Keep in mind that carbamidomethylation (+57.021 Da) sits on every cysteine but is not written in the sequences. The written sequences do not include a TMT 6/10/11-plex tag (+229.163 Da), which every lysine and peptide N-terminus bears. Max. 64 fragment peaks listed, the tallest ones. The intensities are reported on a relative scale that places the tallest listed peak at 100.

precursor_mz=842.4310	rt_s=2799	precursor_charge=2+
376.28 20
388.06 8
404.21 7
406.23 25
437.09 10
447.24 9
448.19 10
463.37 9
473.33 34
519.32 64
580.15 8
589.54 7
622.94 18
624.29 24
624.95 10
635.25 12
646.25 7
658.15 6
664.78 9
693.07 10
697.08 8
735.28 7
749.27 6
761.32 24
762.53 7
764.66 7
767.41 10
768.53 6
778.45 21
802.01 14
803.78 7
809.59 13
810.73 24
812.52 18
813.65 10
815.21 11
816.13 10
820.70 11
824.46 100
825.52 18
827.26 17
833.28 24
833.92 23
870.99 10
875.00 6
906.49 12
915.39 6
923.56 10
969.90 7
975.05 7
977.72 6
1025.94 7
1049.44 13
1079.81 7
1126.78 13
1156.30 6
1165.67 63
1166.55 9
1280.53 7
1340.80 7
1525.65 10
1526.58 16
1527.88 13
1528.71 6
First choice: SSDNQSGGSTASK [98%]
Modified residues: only the fixed ones
Molecular formula: C61[13C]8H116N18[15N]2O28
Calculated mass: 1682.8477 Da
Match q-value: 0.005
Source protein: ATP-dependent RNA helicase DDX3X (DDX3X, O00571)
Measured neutral mass: 1682.847 Da
Order taken from the database: S1-S2, N4-Q5, S6-S9, T10-A11, S12-K13
Marked peaks:
* 376.28 = y1 or a2
* 404.21 = b2
* 463.37 = y2
* 519.32 = b3
* 635.25 = y4
* 761.32 = b5
* 833.28 = prec-H2O++
* 906.49 = y8-NH3
* 923.56 = y8
* 1049.44 = b9
* 1165.67 = y10
* 1166.55 = y10 isotope

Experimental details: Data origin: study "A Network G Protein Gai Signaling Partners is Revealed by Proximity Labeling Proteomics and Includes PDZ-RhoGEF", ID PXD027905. Sampled organism(s): Homo sapiens. Digestion: trypsin. The instrument was Orbitrap Fusion, and the fragmentation method was CID. Low-resolution MS/MS; allow 0.5 m/z on fragment masses.